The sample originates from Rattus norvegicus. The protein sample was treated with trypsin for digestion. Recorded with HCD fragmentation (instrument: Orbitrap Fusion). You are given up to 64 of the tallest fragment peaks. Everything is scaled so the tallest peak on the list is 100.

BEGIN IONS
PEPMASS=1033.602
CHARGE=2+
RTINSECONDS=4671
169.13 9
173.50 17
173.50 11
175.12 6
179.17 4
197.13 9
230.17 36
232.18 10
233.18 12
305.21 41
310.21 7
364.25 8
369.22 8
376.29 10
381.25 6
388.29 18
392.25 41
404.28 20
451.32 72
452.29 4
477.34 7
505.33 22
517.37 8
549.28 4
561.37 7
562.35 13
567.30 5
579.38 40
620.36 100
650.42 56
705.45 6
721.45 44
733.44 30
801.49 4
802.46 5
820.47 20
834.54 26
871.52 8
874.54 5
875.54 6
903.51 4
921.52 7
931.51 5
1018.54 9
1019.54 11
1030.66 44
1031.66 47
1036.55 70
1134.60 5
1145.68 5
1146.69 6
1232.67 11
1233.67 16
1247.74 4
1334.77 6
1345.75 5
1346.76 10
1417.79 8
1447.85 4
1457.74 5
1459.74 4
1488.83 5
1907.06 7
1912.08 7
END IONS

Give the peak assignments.
- y1, 451.32
- y2, 579.38
- y3, 650.42
- y4, 721.45
- y5, 834.54
- y7, 1030.66
- y8, 1145.68
- b1, 392.25
- b2, 505.33
- b3, 620.36
- b4, 733.44
- b5, 820.47
- b6, 921.52
- b7, 1036.55
- b9, 1232.67
- b10, 1345.75
- y2-H2O, 561.37
- y2-NH3, 562.35
- b5-H2O, 802.46
- b6-H2O, 903.51
- b7-H2O, 1018.54
- a1, 364.25
- a2, 477.34
- a4, 705.45
- internal-PV-CO, 169.13
- internal-PV, 197.13
- internal-PVL, 310.21
- internal-PVLA, 381.25
- internal-PVLAA, 452.29
- intact tag, 305.21
- b7-H2O M+1, 1019.54
- y7 M+1, 1031.66
- y8 M+1, 1146.69
- b9 M+1, 1233.67

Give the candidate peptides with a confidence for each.
(tmtpro)-SLDLSTDPVLAAQK(tmtpro) (confident)